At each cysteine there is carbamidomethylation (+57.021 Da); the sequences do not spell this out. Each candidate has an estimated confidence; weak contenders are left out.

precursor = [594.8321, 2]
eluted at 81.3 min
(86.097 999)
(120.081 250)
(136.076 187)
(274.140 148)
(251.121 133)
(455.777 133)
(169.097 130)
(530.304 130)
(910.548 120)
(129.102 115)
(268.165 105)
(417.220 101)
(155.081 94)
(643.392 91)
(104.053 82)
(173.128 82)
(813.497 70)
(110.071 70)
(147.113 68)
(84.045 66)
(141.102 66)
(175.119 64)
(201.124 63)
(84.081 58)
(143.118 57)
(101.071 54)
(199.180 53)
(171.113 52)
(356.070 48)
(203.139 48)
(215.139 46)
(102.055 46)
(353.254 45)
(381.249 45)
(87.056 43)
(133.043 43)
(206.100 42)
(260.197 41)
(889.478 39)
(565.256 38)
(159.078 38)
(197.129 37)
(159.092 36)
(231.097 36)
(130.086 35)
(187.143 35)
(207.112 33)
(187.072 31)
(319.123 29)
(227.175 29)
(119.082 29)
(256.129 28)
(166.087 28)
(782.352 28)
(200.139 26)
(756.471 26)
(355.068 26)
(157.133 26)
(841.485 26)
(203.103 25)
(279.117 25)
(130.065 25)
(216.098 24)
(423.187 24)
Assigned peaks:
| m/z | ion |
|---|---|
| 175.119 | y1 +R |
| 417.220 | y4 +GNA |
| 530.304 | y5 +L |
| 643.392 | y6 +I |
| 756.471 | y7 +L |
| 813.497 | y8 +G |
| 910.548 | y9 +P |
| 455.777 | y9++ |
| 279.117 | b2 +MF |
| 251.121 | a2 |
| 143.118 | int. GL-CO |
| 155.081 | int. PG |
| 171.113 | int. GL |
| 199.180 | int. LI-CO |
| 227.175 | int. LI |
| 268.165 | int. PGL |
| 381.249 | int. PGLI |
| 86.097 | imm L/I |
| 87.056 | imm N |
| 104.053 | imm M |
| 120.081 | imm F |
Call: MFPGLILGNAR
Probability correct: 99%
Monoisotopic mass: 1187.6485 Da | Precursor error: +1.0 ppm | Matched intensity: 55% | Bond coverage: 7 of 10 | From protein: Uncharacterized protein (GL50803_0022543, A8BCJ6) | Location: 181-191 | Species: Giardia intestinalis | Precursor neutral mass: 1187.650 Da | Order taken from the database: M1-F2, G8-A10

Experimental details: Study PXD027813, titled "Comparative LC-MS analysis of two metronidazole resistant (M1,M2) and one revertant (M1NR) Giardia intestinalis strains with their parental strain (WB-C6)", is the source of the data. Species of origin: Giardia lamblia ATCC 50803. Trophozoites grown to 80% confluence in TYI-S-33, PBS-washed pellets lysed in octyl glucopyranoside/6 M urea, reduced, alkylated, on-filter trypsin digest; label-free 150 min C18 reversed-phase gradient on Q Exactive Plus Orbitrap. The sample: material: trophozoite cells; medium: TYI-S-33; strain: WB-C6; genotype: parental, metronidazole sensitive. Proteolysis was carried out with trypsin. Fragmentation by HCD; spectra measured on Q Exactive Plus.